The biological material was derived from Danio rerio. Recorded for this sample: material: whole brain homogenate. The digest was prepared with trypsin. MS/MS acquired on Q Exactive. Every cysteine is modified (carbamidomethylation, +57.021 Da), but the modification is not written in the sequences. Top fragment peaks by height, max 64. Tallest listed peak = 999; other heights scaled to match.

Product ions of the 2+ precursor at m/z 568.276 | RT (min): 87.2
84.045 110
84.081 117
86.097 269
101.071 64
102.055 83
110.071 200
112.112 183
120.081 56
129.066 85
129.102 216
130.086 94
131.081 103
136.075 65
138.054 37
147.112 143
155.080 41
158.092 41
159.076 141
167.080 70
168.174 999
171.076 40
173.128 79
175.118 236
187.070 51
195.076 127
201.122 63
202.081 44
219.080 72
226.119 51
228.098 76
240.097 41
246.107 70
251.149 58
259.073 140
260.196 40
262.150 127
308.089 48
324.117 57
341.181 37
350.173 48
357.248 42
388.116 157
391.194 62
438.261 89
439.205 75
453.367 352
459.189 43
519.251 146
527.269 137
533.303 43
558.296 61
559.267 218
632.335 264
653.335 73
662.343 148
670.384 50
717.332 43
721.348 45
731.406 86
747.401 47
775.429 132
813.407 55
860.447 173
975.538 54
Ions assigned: 86.097 imm(L/I); 632.335 y5; 175.118 y1; 559.267 p-18^2+; 860.447 y7; 388.116 b3-17; 519.251 y4; 259.073 b2-17; 262.150 y2; 84.045 imm(E-18); 731.406 y6; 102.055 imm(E); 101.071 a1; 391.194 y3; 158.092 y1-17
Candidates: {"QM[+15.9949]EVLQESR": 0.99}
Formula: C45H78N14O18S; Monoisotopic mass: 1134.5339 Da; Intensity explained: 30%; Bond coverage: 7 of 8; Source protein: Tubulin-specific chaperone A (tbca, Q7ZV25); Location: 53-61; Protein's organism: Danio rerio; Precursor neutral mass: 1134.537 Da; Order not fixed by the main ion series: Q1-M2